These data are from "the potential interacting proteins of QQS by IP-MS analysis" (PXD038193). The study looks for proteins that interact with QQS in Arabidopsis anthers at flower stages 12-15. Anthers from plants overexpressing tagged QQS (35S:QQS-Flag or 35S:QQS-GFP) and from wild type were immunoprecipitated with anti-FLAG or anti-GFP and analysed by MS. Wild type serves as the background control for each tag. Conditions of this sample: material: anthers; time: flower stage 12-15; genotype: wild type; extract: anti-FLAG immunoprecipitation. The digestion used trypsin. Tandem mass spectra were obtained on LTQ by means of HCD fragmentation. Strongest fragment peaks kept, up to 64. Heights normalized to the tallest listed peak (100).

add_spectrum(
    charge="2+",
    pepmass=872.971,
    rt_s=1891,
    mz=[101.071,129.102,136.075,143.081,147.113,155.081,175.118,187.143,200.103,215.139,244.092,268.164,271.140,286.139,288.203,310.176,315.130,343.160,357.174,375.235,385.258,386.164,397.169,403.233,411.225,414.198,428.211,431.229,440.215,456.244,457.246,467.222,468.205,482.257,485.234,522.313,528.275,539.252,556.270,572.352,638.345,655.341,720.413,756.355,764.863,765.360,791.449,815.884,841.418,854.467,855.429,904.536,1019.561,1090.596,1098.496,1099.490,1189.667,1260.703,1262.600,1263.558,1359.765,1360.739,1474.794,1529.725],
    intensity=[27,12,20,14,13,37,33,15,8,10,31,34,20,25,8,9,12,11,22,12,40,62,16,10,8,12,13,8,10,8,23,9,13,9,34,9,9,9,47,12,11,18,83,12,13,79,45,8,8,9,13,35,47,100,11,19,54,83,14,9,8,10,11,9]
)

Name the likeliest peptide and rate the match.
{"AAQDVAVADLAPTHPIR": "almost certain, 99%"}

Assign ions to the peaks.
  175.118 y1
  288.203 y2
  385.258 y3
  522.313 y4
  720.413 y6
  791.449 y7
  904.536 y8
  1019.561 y9
  1090.596 y10
  1189.667 y11
  1260.703 y12
  1359.765 y13
  1474.794 y14
  143.081 b2
  271.140 b3
  386.164 b4
  485.234 b5
  556.270 b6
  655.341 b7
  467.222 b5-H2O
  468.205 b5-NH3
  528.275 a6
  200.103 int AQ
  244.092 int QD
  286.139 int DVA
  315.130 int AQD
  343.160 int QDV
  357.174 int AVAD
  414.198 int AQDV
  101.071 imm Q

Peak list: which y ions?
y1, y2, y3, y4, y6, y7, y8, y9, y10, y11, y12, y13 and y14.